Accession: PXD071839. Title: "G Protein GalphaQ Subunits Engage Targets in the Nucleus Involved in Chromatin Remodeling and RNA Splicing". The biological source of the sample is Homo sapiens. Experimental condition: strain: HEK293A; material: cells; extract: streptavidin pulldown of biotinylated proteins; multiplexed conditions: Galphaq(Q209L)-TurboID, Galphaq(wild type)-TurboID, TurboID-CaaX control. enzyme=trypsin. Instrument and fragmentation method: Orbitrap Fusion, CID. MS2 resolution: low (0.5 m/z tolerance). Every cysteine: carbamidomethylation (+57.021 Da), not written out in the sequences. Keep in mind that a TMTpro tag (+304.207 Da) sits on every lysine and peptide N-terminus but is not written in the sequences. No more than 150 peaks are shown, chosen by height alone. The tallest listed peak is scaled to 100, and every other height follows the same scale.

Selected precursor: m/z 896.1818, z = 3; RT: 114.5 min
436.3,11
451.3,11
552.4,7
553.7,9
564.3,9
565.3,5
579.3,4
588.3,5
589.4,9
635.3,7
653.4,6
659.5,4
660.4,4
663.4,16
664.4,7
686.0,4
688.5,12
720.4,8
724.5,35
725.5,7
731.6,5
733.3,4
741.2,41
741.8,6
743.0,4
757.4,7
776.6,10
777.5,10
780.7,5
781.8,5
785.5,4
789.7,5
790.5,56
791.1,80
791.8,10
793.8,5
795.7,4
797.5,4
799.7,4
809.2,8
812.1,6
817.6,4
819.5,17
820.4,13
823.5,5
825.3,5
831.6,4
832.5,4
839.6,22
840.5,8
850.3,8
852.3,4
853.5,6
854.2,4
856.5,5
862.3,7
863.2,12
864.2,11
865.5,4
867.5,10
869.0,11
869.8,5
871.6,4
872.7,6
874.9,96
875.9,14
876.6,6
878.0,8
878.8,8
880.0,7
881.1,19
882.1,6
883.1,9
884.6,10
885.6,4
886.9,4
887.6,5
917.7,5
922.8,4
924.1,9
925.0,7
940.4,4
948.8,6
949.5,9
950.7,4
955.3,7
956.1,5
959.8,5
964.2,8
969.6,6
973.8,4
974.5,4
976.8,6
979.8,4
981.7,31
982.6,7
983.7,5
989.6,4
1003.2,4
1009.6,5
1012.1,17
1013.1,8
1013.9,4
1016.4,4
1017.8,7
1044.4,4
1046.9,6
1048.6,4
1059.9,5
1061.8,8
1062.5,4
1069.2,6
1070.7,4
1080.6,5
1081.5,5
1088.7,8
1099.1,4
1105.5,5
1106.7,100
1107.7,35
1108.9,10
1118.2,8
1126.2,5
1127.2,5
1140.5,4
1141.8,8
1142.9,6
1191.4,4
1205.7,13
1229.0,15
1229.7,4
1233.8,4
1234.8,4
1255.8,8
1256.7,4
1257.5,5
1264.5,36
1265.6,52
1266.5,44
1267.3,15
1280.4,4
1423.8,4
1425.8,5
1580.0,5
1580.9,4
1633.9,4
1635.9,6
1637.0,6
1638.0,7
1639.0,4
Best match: MQVGGDGVKVPGIDATTK via the M+1 peak
Conf.: 0.90
Alternatives: none in contention
Chemical formula: C99[13C]21H204N24[15N]6O35S
Theoretical neutral mass: 2684.5353 Da
Explained intensity: 33%
From protein: Neuroblast differentiation-associated protein AHNAK (AHNAK, Q09666)
Protein positions: 5338-5355
Protein's organism: Homo sapiens
Observed mass: 2685.524 Da (M+1 peak)
Order taken from the database: G5-G7
Assignments: 436.3 b(1), 451.3 y(1), 552.4 y(2), 564.3 b(2), 653.4 y(3), 663.4 b(3), 664.4 b(3) isotope, 720.4 b(4), 724.5 y(4), 725.5 y(4) isotope, 741.2 b(9)(2+), 790.5 b(10)(2+), 819.5 y(10)(2+), 867.5 b(12)(2+), 869.0 y(11)(2+), 924.1 b(13)(2+), 949.5 b(7), 981.7 b(14)(2+), 1009.6 y(7), 1012.1 y(15)(2+), 1048.6 b(8), 1088.7 y(8)-18, 1106.7 y(8), 1107.7 y(8) isotope, 1118.2 b(17)(2+), 1205.7 y(9), 1580.0 b(10), 1580.9 b(10) isotope, 1638.0 y(10), 1639.0 y(10) isotope